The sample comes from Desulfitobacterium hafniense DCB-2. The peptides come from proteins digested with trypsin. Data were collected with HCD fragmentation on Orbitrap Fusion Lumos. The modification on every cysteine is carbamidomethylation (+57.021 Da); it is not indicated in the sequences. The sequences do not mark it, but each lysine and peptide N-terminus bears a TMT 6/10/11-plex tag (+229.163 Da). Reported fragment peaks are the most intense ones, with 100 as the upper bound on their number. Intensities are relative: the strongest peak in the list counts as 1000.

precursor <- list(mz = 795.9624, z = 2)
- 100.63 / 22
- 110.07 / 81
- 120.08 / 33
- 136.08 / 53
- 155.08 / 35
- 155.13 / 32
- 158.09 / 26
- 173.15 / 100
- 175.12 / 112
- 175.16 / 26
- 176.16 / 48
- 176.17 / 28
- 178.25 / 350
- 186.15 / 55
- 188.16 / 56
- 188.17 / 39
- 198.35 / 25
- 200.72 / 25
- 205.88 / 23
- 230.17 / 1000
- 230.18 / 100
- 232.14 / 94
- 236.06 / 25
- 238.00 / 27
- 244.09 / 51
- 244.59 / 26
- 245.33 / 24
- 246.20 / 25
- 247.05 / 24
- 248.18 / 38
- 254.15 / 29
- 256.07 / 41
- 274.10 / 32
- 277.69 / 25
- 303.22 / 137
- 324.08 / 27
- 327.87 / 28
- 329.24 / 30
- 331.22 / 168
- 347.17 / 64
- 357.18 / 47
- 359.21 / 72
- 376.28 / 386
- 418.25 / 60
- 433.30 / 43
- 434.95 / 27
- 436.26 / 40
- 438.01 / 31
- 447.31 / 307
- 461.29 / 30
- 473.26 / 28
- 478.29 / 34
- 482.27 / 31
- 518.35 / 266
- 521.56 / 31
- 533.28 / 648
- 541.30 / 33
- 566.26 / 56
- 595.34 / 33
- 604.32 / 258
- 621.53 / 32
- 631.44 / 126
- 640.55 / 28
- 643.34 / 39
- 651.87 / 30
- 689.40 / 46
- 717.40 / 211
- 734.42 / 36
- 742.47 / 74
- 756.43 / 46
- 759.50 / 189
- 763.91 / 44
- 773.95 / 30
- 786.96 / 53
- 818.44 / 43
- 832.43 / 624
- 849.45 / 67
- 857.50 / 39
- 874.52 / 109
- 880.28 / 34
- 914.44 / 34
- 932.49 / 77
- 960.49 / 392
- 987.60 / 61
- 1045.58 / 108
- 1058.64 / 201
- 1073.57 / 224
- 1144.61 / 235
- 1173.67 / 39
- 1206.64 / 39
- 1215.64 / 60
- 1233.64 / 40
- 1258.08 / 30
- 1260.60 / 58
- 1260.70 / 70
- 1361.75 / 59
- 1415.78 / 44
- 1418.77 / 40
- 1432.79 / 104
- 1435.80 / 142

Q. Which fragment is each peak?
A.
| m/z | ion |
|---|---|
| 230.17 | cleaved tag |
| 244.09 | int. DQ |
| 274.10 | int. SDA |
| 303.22 | a(1)+ |
| 331.22 | b(1)+ |
| 357.18 | int. LDQ |
| 376.28 | y(1)+ |
| 418.25 | b(2)+ |
| 447.31 | y(2)+ |
| 518.35 | y(3)+ |
| 533.28 | b(3)+ |
| 604.32 | b(4)+ |
| 631.44 | y(4)+ |
| 689.40 | a(5)+ |
| 717.40 | b(5)+ |
| 742.47 | y(5)-NH3+ |
| 759.50 | y(5)+ |
| 786.96 | parent-H2O++ |
| 832.43 | b(6)+ |
| 857.50 | y(6)-NH3+ |
| 874.52 | y(6)+ |
| 932.49 | a(7)+ |
| 960.49 | b(7)+ |
| 987.60 | y(7)+ |
| 1045.58 | a(8)+ |
| 1058.64 | y(8)+ |
| 1073.57 | b(8)+ |
| 1144.61 | b(9)+ |
| 1173.67 | y(9)+ |
| 1215.64 | b(10)+ |
| 1260.70 | y(10)+ |

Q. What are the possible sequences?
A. TSDALDQLAAK
Confidence in the match: 0.99
Lower-ranked matches: none close

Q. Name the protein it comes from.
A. Periplasmic binding protein (Dhaf_0343, B8G1N7), residues 139 to 149.

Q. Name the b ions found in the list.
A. b1, b2, b3, b4, b5, b6, b7, b8, b9 and b10.